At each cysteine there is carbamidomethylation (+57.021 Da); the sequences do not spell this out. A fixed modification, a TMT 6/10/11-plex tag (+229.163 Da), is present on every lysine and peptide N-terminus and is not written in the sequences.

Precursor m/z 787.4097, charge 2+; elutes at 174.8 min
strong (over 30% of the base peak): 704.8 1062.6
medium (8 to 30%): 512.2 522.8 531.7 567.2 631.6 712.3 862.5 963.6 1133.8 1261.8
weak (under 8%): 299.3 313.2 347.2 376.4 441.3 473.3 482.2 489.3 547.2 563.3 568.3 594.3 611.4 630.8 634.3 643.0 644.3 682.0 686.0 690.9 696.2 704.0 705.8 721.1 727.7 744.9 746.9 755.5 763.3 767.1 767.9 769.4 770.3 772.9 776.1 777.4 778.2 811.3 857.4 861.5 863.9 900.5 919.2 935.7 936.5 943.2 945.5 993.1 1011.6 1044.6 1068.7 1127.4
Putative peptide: DFAAEVTVAQFF
Reliability: secure
Other contenders: nothing close
PTMs: only the fixed ones; Formula: C72[13C]4H109N14[15N]O21; Mass error: +1.4 ppm; Matched intensity: 32%; Cleavages seen: 7 of 11; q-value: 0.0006; Source protein: Vault protein inter-alpha-trypsin domain (PAPYR_5583, A0ABQ8ULP1); Protein positions: 41-52; Order not fixed by the main ion series: D1-A3, A4-E5
Labelled peaks:
- 313.2: y2
- 441.3: y3
- 512.2: y4
- 611.4: y5
- 712.3: y6
- 1011.6: y9
- 763.3: b5
- 862.5: b6
- 963.6: b7
- 1062.6: b8
- 1133.8: b9
- 1261.8: b10

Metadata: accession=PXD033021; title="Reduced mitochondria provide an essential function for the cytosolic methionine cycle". Sample from Paratrimastix pyriformis. Recorded for this sample: material: cells; tmt channels: differential centrifugation subcellular fractions (LOPIT). Enzyme: trypsin. The spectra come from Orbitrap Fusion, and fragmentation was by CID. The fragment scans are low resolution (about ±0.5 m/z).